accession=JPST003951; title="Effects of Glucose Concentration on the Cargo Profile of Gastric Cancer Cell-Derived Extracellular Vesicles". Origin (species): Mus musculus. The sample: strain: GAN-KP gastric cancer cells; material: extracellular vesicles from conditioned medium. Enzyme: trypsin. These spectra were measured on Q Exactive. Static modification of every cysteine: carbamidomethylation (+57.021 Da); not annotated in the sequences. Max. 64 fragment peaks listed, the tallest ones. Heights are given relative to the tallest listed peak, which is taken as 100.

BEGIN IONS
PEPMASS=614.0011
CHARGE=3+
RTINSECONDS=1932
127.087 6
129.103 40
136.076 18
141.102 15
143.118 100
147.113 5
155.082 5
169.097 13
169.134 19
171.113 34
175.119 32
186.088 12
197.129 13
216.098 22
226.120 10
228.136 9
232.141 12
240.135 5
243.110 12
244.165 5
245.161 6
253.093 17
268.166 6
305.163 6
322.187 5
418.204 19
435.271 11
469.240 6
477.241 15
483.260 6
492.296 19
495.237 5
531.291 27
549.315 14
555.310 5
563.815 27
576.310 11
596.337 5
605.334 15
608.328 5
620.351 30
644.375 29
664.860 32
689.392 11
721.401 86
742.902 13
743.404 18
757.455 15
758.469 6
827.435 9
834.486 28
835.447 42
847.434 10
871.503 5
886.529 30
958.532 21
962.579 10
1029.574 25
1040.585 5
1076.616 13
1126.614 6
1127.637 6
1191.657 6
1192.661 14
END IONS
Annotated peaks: 175.119 y1 | 322.187 y2 | 435.271 y3 | 549.315 y4 | 620.351 y5 | 721.401 y6 | 834.486 y7 | 962.579 y8 | 1076.616 y9 | 1191.657 y10 | 596.337 y10 2+ | 664.860 y11 2+ | 742.902 y13 2+ | 835.447 y15 2+ | 171.113 b2 | 228.136 b3 | 305.163 y2-NH3 | 495.237 b10-NH3 2+ | 143.118 a2 | 608.328 prec-NH3 3+ | 186.088 GQ internal | 243.110 GQG internal | 253.093 HD internal | 743.404 y13 2+ isotope
Top candidate: GLGQGVHDNKITANLFR (0.99)
Mods: none; Calculated mass: 1838.9751 Da; Mass error: +3.4 ppm; Matched intensity: 50%; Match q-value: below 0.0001; Protein match: Alpha-mannosidase 2 (Man2a1, P27046); Species: Mus musculus; Measured neutral mass: 1838.981 Da; Order not fixed by the main ion series: G1-L2, G5-V6